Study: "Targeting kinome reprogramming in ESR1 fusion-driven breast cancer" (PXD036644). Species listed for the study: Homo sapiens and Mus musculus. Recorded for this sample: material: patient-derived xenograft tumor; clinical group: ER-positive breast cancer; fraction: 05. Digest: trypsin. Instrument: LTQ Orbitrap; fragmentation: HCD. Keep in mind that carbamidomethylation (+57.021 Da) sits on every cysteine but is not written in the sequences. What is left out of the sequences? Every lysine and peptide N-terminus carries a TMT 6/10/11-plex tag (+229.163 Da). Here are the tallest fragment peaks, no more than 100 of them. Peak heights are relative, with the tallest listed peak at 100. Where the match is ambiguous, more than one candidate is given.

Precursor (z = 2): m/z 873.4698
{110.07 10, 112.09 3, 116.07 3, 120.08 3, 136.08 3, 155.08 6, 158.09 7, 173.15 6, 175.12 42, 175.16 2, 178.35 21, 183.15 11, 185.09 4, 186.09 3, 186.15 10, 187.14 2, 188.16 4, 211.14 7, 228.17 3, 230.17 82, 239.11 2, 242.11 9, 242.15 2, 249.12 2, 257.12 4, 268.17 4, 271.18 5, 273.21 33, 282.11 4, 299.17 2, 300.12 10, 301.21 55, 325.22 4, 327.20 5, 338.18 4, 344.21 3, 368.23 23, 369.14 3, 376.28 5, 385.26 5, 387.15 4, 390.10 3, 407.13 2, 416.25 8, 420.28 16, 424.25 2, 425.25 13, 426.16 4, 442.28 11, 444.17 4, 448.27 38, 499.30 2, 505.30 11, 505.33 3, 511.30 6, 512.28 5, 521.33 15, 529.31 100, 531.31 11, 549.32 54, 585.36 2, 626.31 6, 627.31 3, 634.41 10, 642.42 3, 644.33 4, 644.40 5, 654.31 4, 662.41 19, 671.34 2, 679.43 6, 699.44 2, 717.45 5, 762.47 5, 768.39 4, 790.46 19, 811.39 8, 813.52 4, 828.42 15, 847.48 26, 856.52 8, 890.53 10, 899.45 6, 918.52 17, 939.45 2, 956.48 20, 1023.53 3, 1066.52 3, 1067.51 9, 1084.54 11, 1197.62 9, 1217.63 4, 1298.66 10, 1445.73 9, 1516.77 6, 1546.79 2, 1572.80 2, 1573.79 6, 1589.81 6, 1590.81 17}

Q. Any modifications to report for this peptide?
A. Nope.

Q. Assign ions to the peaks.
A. 112.09 [Imm-R-17] | 120.08 [Imm-F] | 155.08 [internal GP] | 158.09 [y1-17] | 175.12 [y1] | 183.15 [internal PL-28] | 185.09 [internal PS] | 186.09 [internal QG] | 211.14 [internal PL] | 230.17 [cleaved tag] | 242.11 [internal SGP] | 242.15 [internal IQ] | 249.12 [internal FT] | 257.12 [internal QGA] | 268.17 [internal GPL] | 271.18 [y2-17] | 273.21 [a1] | 282.11 [internal PSD-18] | 299.17 [internal IQG] | 300.12 [internal PSD] | 301.21 [b1] | 368.23 [y3-17] | 385.26 [y3] | 387.15 [internal PSDS] | 420.28 [a2] | 425.25 [y4-17] | 442.28 [y4] | 444.17 [internal PSDSG] | 448.27 [b2] | 511.30 [y5-18] | 512.28 [y5-17] | 521.33 [a3] | 529.31 [y5] | 531.31 [b3-18] | 549.32 [b3] | 627.31 [y6-17] | 634.41 [a4] | 644.33 [y6] | 644.40 [b4-18] | 662.41 [b4] | 762.47 [a5] | 790.46 [b5] | 811.39 [y8-17] | 828.42 [y8] | 847.48 [b6] | 890.53 [a7] | 899.45 [y9] | 918.52 [b7] | 939.45 [y10-17] | 956.48 [y10] | 1066.52 [y11-18] | 1067.51 [y11-17] | 1084.54 [y11] | 1197.62 [y12] | 1217.63 [b10] | 1298.66 [y13] | 1445.73 [y14]

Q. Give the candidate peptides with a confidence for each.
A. {"AFTIQGAPSDSGPLR": "99%"}

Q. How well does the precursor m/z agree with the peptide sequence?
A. Theory gives m/z 873.4728; the error is then -3.5 ppm.

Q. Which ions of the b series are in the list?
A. b1, b2, b3, b4, b5, b6, b7 and b10.

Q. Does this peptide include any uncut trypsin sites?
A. No missed sites.